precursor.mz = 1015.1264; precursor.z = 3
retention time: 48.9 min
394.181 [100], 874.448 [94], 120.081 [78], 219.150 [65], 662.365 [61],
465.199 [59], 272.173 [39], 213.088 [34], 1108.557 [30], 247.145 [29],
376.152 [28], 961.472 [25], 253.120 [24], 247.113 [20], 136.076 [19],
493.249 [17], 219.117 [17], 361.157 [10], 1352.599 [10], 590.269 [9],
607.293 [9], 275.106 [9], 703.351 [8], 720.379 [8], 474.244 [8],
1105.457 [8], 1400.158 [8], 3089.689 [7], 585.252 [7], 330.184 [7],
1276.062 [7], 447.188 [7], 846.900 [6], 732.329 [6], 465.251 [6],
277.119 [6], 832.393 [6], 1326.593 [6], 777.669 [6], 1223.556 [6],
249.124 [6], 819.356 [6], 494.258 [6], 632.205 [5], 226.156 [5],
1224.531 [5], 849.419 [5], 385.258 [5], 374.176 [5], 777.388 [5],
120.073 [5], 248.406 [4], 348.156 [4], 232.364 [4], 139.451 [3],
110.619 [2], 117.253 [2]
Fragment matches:
| m/z | ion |
|---|---|
| 394.181 | b3 |
| 874.448 | y8 |
| 120.081 | imm. F |
| 219.150 | a2 |
| 662.365 | y6 |
| 272.173 | y2 |
| 213.088 | PD internal |
| 1108.557 | y10 |
| 247.145 | b2 |
| 961.472 | y9 |
| 247.113 | VM[Oxidation] internal |
| 136.076 | imm. Y |
| 493.249 | b4 |
| 219.117 | VM[Oxidation]-CO internal |
| 361.157 | M[Oxidation]VN internal |
| 1352.599 | y12 |
| 590.269 | b5-NH3 |
| 607.293 | b5 |
| 703.351 | b6-NH3 |
| 720.379 | b6 |
| 585.252 | PKDED internal |
| 330.184 | b3-CH4SO |
| 1276.062 | y22++ |
| 447.188 | DFSP internal |
| 846.900 | y15++ |
| 465.251 | a4 |
| 832.393 | b7-NH3 |
| 226.156 | PK internal |
| 849.419 | b7 |
| 385.258 | y3 |
| 777.388 | y7 |
Top candidate: FVM[Oxidation]VNLEDEEEPKDEDFSPDGGYIPR
Estimated confidence: confident, 99%
Other possibilities: none close
Formula: C133H195N31O49S
Calculated monoisotopic mass: 3042.3441 Da
Bonds covered: 15 of 25
Protein: Thioredoxin domain-containing protein 12 (TXNDC12, O95881)
Order not shown by the fragments: F1-V2, D8-E11, P12-D14, E15-D16, G21-Y23, P25-R26

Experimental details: Species sampled: Homo sapiens. The fragmentation method was HCD.